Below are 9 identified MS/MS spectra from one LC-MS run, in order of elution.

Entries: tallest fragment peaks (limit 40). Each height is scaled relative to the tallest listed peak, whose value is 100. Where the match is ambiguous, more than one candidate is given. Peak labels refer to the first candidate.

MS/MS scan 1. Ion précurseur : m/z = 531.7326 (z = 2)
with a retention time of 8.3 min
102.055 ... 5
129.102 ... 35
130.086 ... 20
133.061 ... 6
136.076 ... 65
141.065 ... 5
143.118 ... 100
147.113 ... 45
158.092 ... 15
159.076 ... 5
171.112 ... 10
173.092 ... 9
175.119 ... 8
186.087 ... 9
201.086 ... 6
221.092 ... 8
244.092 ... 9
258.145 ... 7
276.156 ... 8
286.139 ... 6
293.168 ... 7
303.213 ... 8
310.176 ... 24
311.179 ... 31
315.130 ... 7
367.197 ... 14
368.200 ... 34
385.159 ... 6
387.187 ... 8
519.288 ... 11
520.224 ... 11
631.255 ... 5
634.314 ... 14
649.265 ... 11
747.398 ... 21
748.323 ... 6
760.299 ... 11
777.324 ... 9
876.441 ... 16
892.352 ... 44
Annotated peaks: 147.113 y1, 276.156 y2, 520.224 y4, 649.265 y5, 777.324 y6, 892.352 y7, 171.112 b2, 286.139 b3, 129.102 y1-H2O, 130.086 y1-NH3, 387.187 y3-H2O, 631.255 y5-H2O, 760.299 y6-NH3, 143.118 a2, 258.145 a3, 244.092 int. DQ, 102.055 immonium E
What it could be:
1. GIDQEDEEK (firm)
Chemical formula: C42H67N11O21
Error: -0.6 ppm
Explained intensity: 51%
Residues whose order the peaks leave open: G1-I2, D6-E7

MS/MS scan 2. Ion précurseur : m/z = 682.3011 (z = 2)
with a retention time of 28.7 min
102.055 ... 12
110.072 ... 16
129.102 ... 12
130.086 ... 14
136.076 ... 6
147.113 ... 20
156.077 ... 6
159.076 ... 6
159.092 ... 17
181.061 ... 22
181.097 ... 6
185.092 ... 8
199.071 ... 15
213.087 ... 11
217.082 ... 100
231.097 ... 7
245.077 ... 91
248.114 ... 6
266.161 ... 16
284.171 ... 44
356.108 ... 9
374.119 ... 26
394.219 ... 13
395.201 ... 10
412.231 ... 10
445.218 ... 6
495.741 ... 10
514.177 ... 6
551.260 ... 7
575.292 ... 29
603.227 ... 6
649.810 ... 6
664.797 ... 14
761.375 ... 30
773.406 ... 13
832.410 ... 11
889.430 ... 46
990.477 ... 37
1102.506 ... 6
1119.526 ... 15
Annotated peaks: 147.113 y1, 284.171 y2, 412.231 y3, 575.292 y4, 761.375 y5, 832.410 y6, 889.430 y7, 445.218 y7(2+), 990.477 y8, 495.741 y8(2+), 1119.526 y9, 245.077 b2, 374.119 b3, 603.227 b6, 129.102 y1-H2O, 130.086 y1-NH3, 266.161 y2-H2O, 394.219 y3-H2O, 395.201 y3-NH3, 551.260 y9-H2O(2+), 356.108 b3-H2O, 514.177 b5-H2O, 217.082 a2, 159.076 int. TG, 213.087 int. ET-H2O, 231.097 int. ET, 102.055 immonium E, 110.072 immonium H, 136.076 immonium Y, 159.092 immonium W
What it could be:
1. DEETGAWYQHK (firm)
Chemical formula: C60H82N16O21
Error: +2.6 ppm
Explained intensity: 86%
Residues whose order the peaks leave open: D1-E2

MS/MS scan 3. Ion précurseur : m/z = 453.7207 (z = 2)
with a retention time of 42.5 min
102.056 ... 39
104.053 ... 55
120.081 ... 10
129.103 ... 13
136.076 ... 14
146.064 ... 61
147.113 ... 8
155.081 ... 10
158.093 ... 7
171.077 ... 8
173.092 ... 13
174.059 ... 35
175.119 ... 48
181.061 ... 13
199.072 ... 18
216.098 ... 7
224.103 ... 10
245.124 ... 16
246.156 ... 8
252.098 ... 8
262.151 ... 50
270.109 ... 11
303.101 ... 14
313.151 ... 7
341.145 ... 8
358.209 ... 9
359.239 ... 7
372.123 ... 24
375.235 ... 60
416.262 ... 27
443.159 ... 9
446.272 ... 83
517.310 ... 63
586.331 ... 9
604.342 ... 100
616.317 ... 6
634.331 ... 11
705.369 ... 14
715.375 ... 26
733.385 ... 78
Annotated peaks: 175.119 y1, 262.151 y2, 375.235 y3, 446.272 y4, 517.310 y5, 604.342 y6, 733.385 y7, 174.059 b1, 303.101 b2, 158.093 y1-NH3, 245.124 y2-NH3, 358.209 y3-NH3, 586.331 y6-H2O, 715.375 y7-H2O, 372.123 b3-H2O, 443.159 b4-H2O, 146.064 a1, 102.056 immonium E, 104.053 immonium M
What it could be:
1. [Acetyl]-MESAALSR (firm)
Chemical formula: C36H63N11O14S
Error: -0.9 ppm
Explained intensity: 77%
Residues whose order the peaks leave open: none

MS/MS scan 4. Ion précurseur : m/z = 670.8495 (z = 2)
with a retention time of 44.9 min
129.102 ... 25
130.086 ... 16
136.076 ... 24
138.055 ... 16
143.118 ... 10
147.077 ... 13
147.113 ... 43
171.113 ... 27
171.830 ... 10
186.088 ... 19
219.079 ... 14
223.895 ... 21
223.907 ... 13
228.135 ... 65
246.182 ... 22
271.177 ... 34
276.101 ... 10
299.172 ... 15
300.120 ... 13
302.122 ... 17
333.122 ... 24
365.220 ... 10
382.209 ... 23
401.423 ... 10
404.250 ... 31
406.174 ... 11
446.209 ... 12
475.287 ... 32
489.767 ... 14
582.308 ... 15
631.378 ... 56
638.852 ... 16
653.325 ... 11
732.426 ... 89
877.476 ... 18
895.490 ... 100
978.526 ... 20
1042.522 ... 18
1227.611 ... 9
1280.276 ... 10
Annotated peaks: 147.113 y1, 246.182 y2, 404.250 y4, 475.287 y5, 631.378 y7, 732.426 y8, 895.490 y9, 1042.522 y10, 1227.611 y13, 171.113 b2, 228.135 b3, 299.172 b4, 446.209 b5, 129.102 y1-H2O, 130.086 y1-NH3, 877.476 y9-H2O, 978.526 y10-CH4SO, 382.209 b5-CH4SO, 143.118 a2, 271.177 a4, 638.852 precursor-CH4SO(2+), 186.088 int. GGA, 219.079 int. AM[Oxidation], 276.101 int. GAM[Oxidation], 333.122 int. GGAM[Oxidation], 136.076 immonium Y
What it could be:
1. LGGAM[Oxidation]YTGVAGTVK (firm)
Chemical formula: C58H97N15O19S
Error: +2.9 ppm
Explained intensity: 81%
Residues whose order the peaks leave open: G8-V9, G11-T12

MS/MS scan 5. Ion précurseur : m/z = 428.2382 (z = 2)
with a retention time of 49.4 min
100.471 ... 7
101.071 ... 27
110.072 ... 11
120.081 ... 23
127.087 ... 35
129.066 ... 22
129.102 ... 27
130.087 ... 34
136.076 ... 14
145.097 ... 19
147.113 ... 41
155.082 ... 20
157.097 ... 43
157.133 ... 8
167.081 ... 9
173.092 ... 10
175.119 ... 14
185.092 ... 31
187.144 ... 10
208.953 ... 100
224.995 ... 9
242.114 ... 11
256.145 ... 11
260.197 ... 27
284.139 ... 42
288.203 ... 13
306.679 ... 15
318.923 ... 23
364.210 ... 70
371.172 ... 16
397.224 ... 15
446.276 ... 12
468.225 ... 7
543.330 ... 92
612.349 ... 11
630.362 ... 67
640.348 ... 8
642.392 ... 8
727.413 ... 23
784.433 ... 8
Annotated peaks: 147.113 y1, 260.197 y2, 446.276 y3, 543.330 y4, 630.362 y5, 727.413 y6, 364.210 y6(2+), 784.433 y7, 129.066 b2, 129.102 y1-H2O, 130.087 y1-NH3, 612.349 y5-H2O, 306.679 y5-H2O(2+), 101.071 a2, 127.087 int. GP-CO, 155.082 int. GP, 157.097 int. PS-CO, 167.081 int. PS-H2O, 185.092 int. PS, 242.114 int. GPS, 256.145 int. PW-CO, 284.139 int. PW, 371.172 int. SPW, 397.224 int. PWL, 468.225 int. PSPW
What it could be:
1. AGPSPWLK (firm)
Chemical formula: C41H62N10O10
Error: -3.7 ppm
Explained intensity: 72%
Residues whose order the peaks leave open: none

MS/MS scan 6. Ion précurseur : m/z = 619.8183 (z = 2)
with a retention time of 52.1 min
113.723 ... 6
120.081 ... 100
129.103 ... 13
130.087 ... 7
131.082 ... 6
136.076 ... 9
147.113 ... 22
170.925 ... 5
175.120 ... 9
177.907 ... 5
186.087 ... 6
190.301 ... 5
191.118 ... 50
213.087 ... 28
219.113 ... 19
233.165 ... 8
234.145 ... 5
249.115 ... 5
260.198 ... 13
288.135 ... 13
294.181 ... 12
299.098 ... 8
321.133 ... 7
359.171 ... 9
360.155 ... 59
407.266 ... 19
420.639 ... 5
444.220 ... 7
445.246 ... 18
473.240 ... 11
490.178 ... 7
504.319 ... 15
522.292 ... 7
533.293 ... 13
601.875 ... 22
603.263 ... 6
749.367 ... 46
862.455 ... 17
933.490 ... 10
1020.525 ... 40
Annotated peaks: 147.113 y1, 260.198 y2, 533.293 y5, 749.367 y7, 862.455 y8, 933.490 y9, 1020.525 y10, 219.113 b2, 129.103 y1-H2O, 130.087 y1-NH3, 288.135 b3-H2O, 359.171 b4-H2O, 191.118 a2, 120.081 immonium F
What it could be:
1. FASALSESGEIK (firm)
Chemical formula: C54H87N13O20
Error: +2.4 ppm
Explained intensity: 55%
Residues whose order the peaks leave open: F1-A2, S6-E7, S8-E10

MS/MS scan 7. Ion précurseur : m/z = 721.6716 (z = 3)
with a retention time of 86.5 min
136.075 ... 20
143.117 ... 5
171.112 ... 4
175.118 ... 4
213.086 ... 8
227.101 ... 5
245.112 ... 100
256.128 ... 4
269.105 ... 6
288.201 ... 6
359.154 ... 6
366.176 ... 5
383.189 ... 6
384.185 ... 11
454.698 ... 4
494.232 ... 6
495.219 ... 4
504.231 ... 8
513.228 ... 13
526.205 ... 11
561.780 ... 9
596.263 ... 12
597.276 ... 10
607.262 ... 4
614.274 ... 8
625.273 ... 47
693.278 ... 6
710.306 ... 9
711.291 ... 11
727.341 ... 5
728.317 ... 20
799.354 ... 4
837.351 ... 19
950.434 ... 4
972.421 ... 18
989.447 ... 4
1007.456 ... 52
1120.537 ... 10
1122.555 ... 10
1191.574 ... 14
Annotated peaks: 245.112 y2, 359.154 y3, 972.421 y9, 269.105 b2, 526.205 b5, 625.273 b6, 837.351 b8, 950.434 b9, 1007.456 b10, 504.231 b10(2+), 1120.537 b11, 1191.574 b12, 227.101 y2-H2O, 607.262 b6-H2O, 989.447 b10-H2O, 597.276 a6, 143.117 int. AV-CO, 171.112 int. AV, 213.086 int. PD, 256.128 int. PGT, 383.189 int. AVPD, 384.185 int. PGTQ, 513.228 int. PGTQE, 614.274 int. PGTQET
What it could be:
1. MHGEAVPDLGLAPGTQETNPE (firm)
Chemical formula: C91H143N25O34S
Error: -0.9 ppm
Explained intensity: 74%
Residues whose order the peaks leave open: M1-H2, G3-A5, P7-D8, P13-T18, P20-E21

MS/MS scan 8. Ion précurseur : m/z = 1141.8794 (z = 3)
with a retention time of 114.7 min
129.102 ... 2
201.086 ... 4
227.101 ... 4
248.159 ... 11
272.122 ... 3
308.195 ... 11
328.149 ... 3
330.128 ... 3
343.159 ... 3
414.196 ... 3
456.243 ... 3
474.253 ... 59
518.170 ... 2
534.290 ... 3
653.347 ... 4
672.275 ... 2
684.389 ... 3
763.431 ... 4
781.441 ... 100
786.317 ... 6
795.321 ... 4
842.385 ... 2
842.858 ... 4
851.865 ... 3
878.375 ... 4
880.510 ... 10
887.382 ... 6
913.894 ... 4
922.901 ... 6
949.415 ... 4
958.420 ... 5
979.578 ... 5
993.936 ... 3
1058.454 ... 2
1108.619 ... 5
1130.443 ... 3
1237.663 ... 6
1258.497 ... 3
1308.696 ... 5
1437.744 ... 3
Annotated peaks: 248.159 y2, 474.253 y4, 684.389 y6, 781.441 y7, 880.510 y8, 979.578 y9, 1108.619 y10, 1237.663 y11, 1308.696 y12, 1437.744 y13, 201.086 b2, 518.170 b5, 1130.443 b10, 1258.497 b11, 795.321 b14(2+), 851.865 b15(2+), 887.382 b16(2+), 922.901 b17(2+), 958.420 b18(2+), 993.936 b19(2+), 1058.454 b20(2+), 129.102 y1-H2O, 456.243 y4-H2O, 763.431 y7-H2O, 786.317 b14-H2O(2+), 842.858 b15-H2O(2+), 878.375 b16-H2O(2+), 913.894 b17-H2O(2+), 949.415 b18-H2O(2+), 227.101 int. PE, 272.122 int. AAE, 308.195 int. PPI, 328.149 int. PET, 330.128 int. EAE, 343.159 int. AAAE, 534.290 int. PPIPE
What it could be:
1. AEDDSPEKEEQTETLAAAAEAEEVVPPIPETK (firm)
Chemical formula: C145H231N35O60
Error: +1.8 ppm
Explained intensity: 96%
Residues whose order the peaks leave open: A1-E2, D3-S5, P6-E10, T12-T14, P27-I28, P29-E30, T31-K32

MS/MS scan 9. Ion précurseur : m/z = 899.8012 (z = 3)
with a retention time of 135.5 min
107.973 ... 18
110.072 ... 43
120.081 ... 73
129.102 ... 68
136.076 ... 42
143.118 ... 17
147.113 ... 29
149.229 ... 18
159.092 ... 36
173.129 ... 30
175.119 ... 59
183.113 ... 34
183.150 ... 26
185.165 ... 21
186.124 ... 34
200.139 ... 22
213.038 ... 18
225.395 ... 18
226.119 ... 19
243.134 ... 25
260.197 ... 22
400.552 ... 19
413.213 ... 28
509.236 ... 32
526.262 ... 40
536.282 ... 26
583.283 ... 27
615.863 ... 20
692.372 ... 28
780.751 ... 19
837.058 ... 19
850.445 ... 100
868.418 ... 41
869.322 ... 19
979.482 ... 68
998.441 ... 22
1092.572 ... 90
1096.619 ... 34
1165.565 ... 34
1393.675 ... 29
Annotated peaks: 175.119 y1, 536.282 y4, 692.372 y6, 850.445 y8, 979.482 y9, 1092.572 y10, 526.262 b5, 1165.565 b11, 1393.675 b13, 509.236 b5-NH3, 243.134 int. EL, 120.081 immonium F, 159.092 immonium W
What it could be:
1. NPSNLPWGELGIDLVIEGTGVFVDR (good)
Chemical formula: C122H189N31O38
Error: +0.3 ppm
Explained intensity: 47%
Residues whose order the peaks leave open: N1-L5, P6-G11, I12-D13, L14-V15, G18-T19, G20-V21, F22-D24

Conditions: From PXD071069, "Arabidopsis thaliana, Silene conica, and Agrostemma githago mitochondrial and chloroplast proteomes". The study asks how loss of mitochondrial tRNA and ribosomal protein genes has reshaped the mitochondrial translation machinery, by comparing proteomes of purified mitochondria, purified chloroplasts and total leaf tissue across flowering plants with different mitochondrial gene content. Two biological replicates were taken per species and sample type. This subset holds the Arabidopsis thaliana purified chloroplast replicates. Sample details: organism: Arabidopsis thaliana; strain: Col-0; material: purified chloroplasts from rosette leaves; time: about 9 weeks after sowing; medium: potting mix, short day (10 h light); extract: PreOmics iST lysis, S-trap tryptic digest. Digested with trypsin. How were the spectra acquired? On Q Exactive HF, using HCD.